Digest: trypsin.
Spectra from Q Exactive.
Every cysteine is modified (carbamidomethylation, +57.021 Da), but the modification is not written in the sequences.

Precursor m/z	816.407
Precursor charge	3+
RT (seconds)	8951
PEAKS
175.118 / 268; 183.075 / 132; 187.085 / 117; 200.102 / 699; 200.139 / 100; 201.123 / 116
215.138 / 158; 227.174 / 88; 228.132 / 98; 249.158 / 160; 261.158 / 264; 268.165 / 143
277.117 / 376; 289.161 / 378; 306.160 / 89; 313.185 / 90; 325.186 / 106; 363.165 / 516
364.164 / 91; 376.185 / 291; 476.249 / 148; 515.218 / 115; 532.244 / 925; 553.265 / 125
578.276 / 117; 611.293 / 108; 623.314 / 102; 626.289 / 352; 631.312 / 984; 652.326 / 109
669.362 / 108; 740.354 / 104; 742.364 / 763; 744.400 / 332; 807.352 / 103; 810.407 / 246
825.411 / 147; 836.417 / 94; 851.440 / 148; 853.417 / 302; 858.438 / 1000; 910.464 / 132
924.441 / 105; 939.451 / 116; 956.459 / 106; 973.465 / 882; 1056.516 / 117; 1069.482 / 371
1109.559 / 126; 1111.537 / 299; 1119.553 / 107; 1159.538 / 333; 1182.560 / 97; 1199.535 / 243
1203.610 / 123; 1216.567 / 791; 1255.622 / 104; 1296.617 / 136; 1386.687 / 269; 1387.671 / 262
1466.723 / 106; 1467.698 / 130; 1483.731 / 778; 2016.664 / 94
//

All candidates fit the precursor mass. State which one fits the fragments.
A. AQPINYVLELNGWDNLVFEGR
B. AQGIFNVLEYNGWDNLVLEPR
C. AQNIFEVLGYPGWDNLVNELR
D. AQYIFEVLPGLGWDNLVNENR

(D)
A count of matched b and y ions gives 2 for A, 3 for B, 2 for C and 15 for D.

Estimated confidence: high, 90%
What each peak is: y1 +R at 175.118, y2 +N at 289.161, y4 +NE at 532.244, y5 +V at 631.312, y6 +L at 744.400, y7 +N at 858.438, y8 +D at 973.465, y9 +W at 1159.538, y10 +G at 1216.567, y13 +PGL at 1483.731, y13²⁺ at 742.364, b2 +AQ at 200.102, b3 +Y at 363.165, b4 +I at 476.249, b5 +F at 623.314, y4-NH3 at 515.218, y10-NH3 at 1199.535, b2-NH3 at 183.075, p-H2O³⁺ at 810.407, int NL-CO at 200.139, int NL at 228.132, int IF at 261.158, int LPG at 268.165, int FE at 277.117, int PGLG at 325.186, int FEV at 376.185, int YIFE at 553.265, int PGLGWD at 626.289